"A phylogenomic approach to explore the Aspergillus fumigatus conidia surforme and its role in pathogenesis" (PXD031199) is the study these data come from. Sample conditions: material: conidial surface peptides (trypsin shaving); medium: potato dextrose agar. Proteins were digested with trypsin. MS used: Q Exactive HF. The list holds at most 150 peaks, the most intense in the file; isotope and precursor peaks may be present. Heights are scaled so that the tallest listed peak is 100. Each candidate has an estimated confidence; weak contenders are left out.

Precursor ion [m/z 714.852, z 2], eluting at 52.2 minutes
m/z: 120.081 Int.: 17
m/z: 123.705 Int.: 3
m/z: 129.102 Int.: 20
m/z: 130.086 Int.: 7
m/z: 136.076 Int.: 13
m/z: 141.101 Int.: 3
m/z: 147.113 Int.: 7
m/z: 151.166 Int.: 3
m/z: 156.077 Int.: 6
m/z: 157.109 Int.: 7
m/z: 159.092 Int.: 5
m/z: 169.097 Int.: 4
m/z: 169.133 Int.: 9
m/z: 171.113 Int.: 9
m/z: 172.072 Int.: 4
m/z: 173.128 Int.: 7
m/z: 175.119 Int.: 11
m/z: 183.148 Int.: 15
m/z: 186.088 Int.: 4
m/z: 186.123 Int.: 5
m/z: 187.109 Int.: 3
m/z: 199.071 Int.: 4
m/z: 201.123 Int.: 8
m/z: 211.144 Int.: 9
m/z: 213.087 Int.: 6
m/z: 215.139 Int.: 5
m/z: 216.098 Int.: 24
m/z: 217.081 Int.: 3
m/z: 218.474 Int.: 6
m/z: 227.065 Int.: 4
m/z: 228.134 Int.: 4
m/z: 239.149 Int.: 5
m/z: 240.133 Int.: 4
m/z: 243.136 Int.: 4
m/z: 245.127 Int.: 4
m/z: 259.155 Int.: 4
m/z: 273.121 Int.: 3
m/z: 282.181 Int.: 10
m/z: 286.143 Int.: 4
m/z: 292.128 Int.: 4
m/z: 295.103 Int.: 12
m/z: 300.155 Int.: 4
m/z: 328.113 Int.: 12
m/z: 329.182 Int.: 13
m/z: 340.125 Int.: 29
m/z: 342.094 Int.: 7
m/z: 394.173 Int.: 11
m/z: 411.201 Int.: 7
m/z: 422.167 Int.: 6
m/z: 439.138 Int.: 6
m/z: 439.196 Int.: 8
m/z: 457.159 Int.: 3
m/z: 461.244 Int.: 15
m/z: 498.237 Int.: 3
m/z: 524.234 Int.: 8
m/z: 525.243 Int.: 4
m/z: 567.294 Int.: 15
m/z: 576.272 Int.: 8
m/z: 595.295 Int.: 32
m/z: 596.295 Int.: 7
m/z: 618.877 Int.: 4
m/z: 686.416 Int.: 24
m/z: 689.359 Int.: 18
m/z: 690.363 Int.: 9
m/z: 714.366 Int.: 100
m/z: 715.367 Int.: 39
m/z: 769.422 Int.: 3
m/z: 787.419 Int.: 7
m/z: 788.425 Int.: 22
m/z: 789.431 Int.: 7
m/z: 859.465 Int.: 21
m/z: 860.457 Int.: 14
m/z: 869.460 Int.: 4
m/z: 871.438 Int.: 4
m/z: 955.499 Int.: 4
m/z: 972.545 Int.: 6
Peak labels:
175.119	y1 +R
461.244	y4 +NTA
576.272	y5 +D
689.359	y6 +L
788.425	y7 +V
859.465	y8 +A
972.545	y9 +L
457.159	b4
157.109	y1-H2O
227.065	b2-H2O
342.094	b3-H2O
439.138	b4-H2O
217.081	a2
282.181	internal PLA
328.113	internal DDP
690.363	y6 M+1
789.431	y7 M+1
Leading candidate: EDDPLAVLDNTAR (0.99)
PTMs: none
Explained intensity: 22%
Cleavages seen: 7 of 12
Measured neutral mass: 1427.689 Da